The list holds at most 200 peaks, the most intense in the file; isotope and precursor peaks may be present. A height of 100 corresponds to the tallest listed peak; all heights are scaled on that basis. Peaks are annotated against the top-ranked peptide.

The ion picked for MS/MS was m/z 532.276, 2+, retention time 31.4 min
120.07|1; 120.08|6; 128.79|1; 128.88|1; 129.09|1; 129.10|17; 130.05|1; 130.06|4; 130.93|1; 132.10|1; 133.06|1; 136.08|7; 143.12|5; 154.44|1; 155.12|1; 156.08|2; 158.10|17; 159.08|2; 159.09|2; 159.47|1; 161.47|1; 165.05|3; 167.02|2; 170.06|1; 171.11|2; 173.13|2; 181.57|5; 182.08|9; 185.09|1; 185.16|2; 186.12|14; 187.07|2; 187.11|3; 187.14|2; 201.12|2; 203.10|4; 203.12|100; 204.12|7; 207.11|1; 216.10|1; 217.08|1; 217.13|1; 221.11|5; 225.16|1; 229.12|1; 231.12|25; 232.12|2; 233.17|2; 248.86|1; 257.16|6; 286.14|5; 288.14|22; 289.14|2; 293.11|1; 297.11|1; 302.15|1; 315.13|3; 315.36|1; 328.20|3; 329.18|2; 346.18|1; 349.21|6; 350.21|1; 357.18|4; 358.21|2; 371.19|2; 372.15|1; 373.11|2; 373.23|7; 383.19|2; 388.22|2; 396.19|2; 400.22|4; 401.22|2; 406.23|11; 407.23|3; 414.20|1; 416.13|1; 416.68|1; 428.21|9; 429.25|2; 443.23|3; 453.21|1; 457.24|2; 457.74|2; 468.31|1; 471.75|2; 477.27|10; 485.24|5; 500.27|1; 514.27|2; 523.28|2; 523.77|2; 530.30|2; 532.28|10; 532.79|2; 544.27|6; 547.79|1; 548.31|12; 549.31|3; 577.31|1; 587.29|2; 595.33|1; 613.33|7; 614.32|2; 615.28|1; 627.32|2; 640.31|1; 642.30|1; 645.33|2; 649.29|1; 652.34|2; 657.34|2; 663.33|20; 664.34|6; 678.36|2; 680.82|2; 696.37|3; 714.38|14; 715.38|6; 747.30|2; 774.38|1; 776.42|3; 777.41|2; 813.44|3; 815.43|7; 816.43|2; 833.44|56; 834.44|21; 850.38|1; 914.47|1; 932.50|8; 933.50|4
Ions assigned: 120.07 [y1]; 221.11 [y2]; 349.21 [y3]; 406.23 [y4]; 477.27 [y5]; 548.31 [y6]; 663.33 [y7]; 776.42 [y8]; 833.44 [y9]; 932.50 [y10]; 231.12 [b2]; 288.14 [b3]; 587.29 [b6]; 203.10 [y2-H2O]; 388.22 [y4-H2O]; 530.30 [y6-H2O]; 645.33 [y7-H2O]; 815.43 [y9-H2O]; 640.31 [b7-H2O]; 203.12 [a2]; 523.28 [parent-H2O++]; 143.12 [internal GL-CO]; 159.08 [internal DA-CO]; 171.11 [internal GL]; 186.12 [internal GK]; 187.07 [internal DA]; 201.12 [internal LD-CO]; 229.12 [internal LD]; 257.16 [internal AGK]; 286.14 [internal GLD]; 315.13 [internal DAAG]; 328.20 [internal AAGK]; 357.18 [internal GLDA]; 358.21 [internal AGKT]; 371.19 [internal LDAA]; 204.12 [a2 M+1]; 232.12 [b2 M+1]; 289.14 [b3 M+1]; 350.21 [y3 M+1]; 407.23 [y4 M+1]; 523.77 [parent-H2O++ M+1]; 549.31 [y6 M+1]; 664.34 [y7 M+1]; 816.43 [y9-H2O M+1]; 834.44 [y9 M+1]; 933.50 [y10 M+1]
Likeliest peptide: MVGLDAAGKTT
Match confidence: 99%
Elemental formula: C44H78N12O16S
Calculated monoisotopic mass: 1062.5379 Da
Explained intensity: 62%
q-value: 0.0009
Measured neutral mass: 1062.537 Da
Order taken from the database: none

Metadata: The biological material was derived from Homo sapiens. Protein digestion was performed with chymotrypsin. The peptide ions were fragmented by HCD; the mass spectrometer was Orbitrap Eclipse.